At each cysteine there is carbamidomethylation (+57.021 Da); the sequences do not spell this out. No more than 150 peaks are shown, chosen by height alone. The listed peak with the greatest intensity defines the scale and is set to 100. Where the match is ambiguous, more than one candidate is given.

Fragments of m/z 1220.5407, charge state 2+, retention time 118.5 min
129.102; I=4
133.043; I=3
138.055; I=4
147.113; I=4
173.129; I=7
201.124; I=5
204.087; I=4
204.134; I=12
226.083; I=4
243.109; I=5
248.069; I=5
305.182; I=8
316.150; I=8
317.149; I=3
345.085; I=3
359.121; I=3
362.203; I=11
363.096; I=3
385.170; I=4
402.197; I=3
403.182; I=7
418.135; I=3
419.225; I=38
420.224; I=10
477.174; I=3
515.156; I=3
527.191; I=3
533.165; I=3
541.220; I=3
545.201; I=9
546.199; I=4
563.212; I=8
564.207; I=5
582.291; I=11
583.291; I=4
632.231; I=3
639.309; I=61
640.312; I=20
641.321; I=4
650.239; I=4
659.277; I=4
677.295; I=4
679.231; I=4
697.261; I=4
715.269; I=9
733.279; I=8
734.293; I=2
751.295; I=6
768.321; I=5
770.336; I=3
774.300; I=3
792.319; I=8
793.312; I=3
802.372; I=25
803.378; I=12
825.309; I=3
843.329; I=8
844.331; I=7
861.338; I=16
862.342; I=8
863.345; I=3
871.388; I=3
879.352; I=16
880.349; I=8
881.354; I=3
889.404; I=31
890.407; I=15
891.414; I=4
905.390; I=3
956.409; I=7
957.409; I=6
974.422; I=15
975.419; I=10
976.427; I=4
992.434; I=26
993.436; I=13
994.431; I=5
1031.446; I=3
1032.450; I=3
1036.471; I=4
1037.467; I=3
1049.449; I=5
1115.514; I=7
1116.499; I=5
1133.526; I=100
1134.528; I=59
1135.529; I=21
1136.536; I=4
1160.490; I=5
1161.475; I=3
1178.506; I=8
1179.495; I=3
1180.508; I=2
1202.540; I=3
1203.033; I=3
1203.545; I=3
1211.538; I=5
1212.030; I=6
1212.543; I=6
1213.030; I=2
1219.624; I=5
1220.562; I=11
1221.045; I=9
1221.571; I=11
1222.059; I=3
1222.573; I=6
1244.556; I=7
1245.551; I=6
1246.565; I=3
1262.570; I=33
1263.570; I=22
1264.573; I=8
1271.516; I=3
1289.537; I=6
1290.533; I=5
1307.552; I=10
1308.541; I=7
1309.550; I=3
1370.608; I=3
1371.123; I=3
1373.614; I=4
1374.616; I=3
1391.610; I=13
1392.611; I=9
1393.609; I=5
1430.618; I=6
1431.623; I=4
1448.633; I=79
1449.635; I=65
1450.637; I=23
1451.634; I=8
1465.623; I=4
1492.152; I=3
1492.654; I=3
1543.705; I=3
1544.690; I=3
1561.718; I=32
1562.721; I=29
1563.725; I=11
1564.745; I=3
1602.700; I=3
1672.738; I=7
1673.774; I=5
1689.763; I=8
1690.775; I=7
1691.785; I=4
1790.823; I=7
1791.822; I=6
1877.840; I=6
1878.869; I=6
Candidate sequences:
1. SLDSCSTQLGEEPFSYGYGGTGK [very strong]
Modified residues: only the fixed ones | Elemental formula: C104H154N26O40S | Precursor error: +5.4 ppm | Share of listed intensity explained: 81% | Bonds covered: 21 of 22 | Protein: Heterogeneous nuclear ribonucleoprotein U-like protein 1 (HNRNPUL1, Q9BUJ2) | Protein positions: 287-309 | Precursor neutral mass: 2439.067 Da
Fragment matches:
- 1133.526: y11
- 1448.633: y14
- 1449.635: y14 13C
- 639.309: y7
- 1134.528: y11 13C
- 419.225: y5
- 1262.570: y12
- 1561.718: y15
- 889.404: y9
- 1562.721: y15 13C
- 992.434: b9
- 802.372: y8
- 1450.637: y14 13C2
- 1263.570: y12 13C
- 1135.529: y11 13C2
- 640.312: y7 13C
- 879.352: b8
- 861.338: b8-H2O
- 890.407: y9 13C
- 974.422: b9-H2O
- 1391.610: y13
- 993.436: b9 13C
- 803.378: y8 13C
- 204.134: y2
- 582.291: y6
- 362.203: y4
- 1563.725: y15 13C2
- 1307.552: b12
- 975.419: b9-H2O 13C
- 545.201: b5-H2O
- 1392.611: y13 13C
- 1451.634: y14 13C3
- 563.212: b5
- 1178.506: b11
- 1689.763: y16
- 733.279: b7-H2O
- 305.182: y3
- 316.150: b3
- 1264.573: y12 13C2
- 880.349: b8 13C
- 862.342: b8-H2O 13C
- 1690.775: y16 13C
- 403.182: b4
- 1115.514: y11-H2O
- 1672.738: y16-NH3
- 173.129: a2
- 1244.556: y12-H2O
- 1790.823: y17
- 1212.030: prec-H2O 2+ 13C
- 1877.840: y18
- 751.295: b7
- 1289.537: b12-H2O
- 1791.822: y17 13C
- 1245.551: y12-H2O 13C
- 1430.618: y14-H2O
- 201.124: b2
- 248.069: int SC
- 1160.490: b11-H2O
- 1049.449: b10
- 1116.499: y11-NH3
- 1393.609: y13 13C2
- 1211.538: prec-H2O 2+
- 1290.533: b12-H2O 13C
- 994.431: b9 13C2
- 1036.471: y10
- 650.239: b6
- 1691.785: y16 13C2
- 583.291: y6 13C
- 976.427: b9-H2O 13C2
- 1431.623: y14-H2O 13C
- 891.414: y9 13C2
- 1136.536: y11 13C3
- 641.321: y7 13C2
- 129.102: y1-H2O
- 147.113: y1
- 385.170: b4-H2O
- 1161.475: b11-NH3
- 1544.690: y15-NH3
- 1031.446: b10-H2O
- 881.354: b8 13C2
- 345.085: int DSC-H2O
- 477.174: int CSTQ
- 632.231: b6-H2O
- 1032.450: b10-H2O 13C
- 863.345: b8-H2O 13C2
- 133.043: imm C(cam)
- 402.197: y5-NH3
- 1037.467: y10 13C
- 363.096: int DSC
- 1543.705: y15-H2O
- 871.388: y9-H2O

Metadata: The sample material stems from Homo sapiens. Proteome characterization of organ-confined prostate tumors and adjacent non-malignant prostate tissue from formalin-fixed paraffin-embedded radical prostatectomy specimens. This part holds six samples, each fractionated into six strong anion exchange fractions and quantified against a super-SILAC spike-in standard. Experimental condition: material: prostate tissue, FFPE radical prostatectomy; extract: whole cell protein extract, FASP digest; method: super-SILAC spike-in, SAX fractionation, Q Exactive. Frag. method: HCD.